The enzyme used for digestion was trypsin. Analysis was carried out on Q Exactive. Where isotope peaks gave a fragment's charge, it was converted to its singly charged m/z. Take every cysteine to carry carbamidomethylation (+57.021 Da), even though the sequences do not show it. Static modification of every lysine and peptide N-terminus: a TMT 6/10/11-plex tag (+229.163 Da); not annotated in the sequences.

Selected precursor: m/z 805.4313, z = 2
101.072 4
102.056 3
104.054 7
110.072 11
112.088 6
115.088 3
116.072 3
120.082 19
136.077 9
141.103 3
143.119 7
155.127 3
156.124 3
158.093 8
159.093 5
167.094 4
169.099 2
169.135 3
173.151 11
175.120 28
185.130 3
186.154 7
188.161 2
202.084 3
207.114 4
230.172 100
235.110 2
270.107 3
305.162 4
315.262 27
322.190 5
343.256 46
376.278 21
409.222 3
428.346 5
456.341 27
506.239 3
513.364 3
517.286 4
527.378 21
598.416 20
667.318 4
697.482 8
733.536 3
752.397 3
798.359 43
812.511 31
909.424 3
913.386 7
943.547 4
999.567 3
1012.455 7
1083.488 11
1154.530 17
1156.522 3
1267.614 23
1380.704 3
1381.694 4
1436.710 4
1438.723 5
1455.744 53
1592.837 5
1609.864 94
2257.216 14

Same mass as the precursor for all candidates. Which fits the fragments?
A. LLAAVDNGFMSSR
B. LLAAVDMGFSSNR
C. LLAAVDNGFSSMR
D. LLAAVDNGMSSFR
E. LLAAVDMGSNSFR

E, LLAAVDMGSNSFR. The b and y ions that match come to 13 for A, 15 for B, 13 for C, 15 for D and 17 for E.

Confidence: firm, 99%
Identified fragments: 175.12 [y1]; 322.19 [y2]; 409.22 [y3]; 667.32 [y6]; 798.36 [y7]; 913.39 [y8]; 1012.46 [y9]; 1083.49 [y10]; 1154.53 [y11]; 1267.61 [y12]; 343.26 [b1]; 456.34 [b2]; 527.38 [b3]; 598.42 [b4]; 697.48 [b5]; 812.51 [b6]; 943.55 [b7]; 158.09 [y1-NH3]; 305.16 [y2-NH3]; 506.24 [y4-NH3]; 315.26 [a1]; 428.35 [a2]; 1609.86 [parent]; 185.13 [internal LA]; 202.08 [internal SN]; 207.11 [internal SF-CO]; 235.11 [internal SF]; 104.05 [immonium M]; 112.09 [immonium R-NH3]; 120.08 [immonium F]; 230.17 [intact tag]